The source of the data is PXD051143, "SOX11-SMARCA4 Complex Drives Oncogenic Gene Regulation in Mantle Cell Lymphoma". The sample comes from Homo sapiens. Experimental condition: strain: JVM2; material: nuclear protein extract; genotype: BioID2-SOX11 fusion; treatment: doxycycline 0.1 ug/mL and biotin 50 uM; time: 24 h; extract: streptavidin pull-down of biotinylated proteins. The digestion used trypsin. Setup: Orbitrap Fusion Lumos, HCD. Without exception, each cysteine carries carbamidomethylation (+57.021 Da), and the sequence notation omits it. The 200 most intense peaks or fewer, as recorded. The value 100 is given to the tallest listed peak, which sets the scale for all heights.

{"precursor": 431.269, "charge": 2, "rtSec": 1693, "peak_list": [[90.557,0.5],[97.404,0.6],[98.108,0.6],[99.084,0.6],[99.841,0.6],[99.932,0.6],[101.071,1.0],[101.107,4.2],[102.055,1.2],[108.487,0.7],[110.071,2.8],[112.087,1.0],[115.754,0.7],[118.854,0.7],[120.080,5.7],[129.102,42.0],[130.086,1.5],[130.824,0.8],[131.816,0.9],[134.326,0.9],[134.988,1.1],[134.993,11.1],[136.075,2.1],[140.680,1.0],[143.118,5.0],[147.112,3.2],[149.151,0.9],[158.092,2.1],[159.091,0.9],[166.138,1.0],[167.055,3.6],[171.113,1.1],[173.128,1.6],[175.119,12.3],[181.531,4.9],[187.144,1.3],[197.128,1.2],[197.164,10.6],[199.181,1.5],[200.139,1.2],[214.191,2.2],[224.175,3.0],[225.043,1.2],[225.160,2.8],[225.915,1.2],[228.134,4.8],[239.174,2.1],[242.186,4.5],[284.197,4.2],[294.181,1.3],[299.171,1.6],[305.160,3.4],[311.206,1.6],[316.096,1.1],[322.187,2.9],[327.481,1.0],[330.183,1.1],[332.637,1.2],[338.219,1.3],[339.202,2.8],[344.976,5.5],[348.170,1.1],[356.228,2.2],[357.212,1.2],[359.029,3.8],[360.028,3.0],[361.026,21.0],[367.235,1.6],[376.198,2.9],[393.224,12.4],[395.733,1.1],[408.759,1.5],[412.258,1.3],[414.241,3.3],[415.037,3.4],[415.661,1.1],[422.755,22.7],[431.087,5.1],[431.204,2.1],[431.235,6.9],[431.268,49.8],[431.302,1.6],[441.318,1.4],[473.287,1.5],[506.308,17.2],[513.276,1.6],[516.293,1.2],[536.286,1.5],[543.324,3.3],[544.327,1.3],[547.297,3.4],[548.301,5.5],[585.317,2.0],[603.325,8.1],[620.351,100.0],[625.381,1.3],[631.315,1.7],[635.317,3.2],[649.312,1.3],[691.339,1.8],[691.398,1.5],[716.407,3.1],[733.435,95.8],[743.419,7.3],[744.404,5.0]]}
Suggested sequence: KLNLAFR (99%)
Mods: none
Matched intensity: 61%
Bonds covered: 6 of 6
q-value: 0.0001
Species: Homo sapiens
Order not fixed by the main ion series: none
Interpreted peaks: 101.11 -> a1, 112.09 -> immonium R-NH3, 120.08 -> immonium F, 158.09 -> y1-NH3, 175.12 -> y1, 200.14 -> int. LN-CO, 214.19 -> a2, 224.18 -> b2-H2O, 225.16 -> b2-NH3, 228.13 -> int. LN, 242.19 -> b2, 299.17 -> int. NLA, 305.16 -> y2-NH3, 322.19 -> y2, 338.22 -> b3-H2O, 339.20 -> b3-NH3, 356.23 -> b3, 376.20 -> y3-NH3, 393.22 -> y3, 412.26 -> int. LNLA, 422.76 -> precursor-NH3^2, 431.27 -> precursor^2, 506.31 -> y4, 603.33 -> y5-NH3, 620.35 -> y5, 716.41 -> y6-NH3, 733.44 -> y6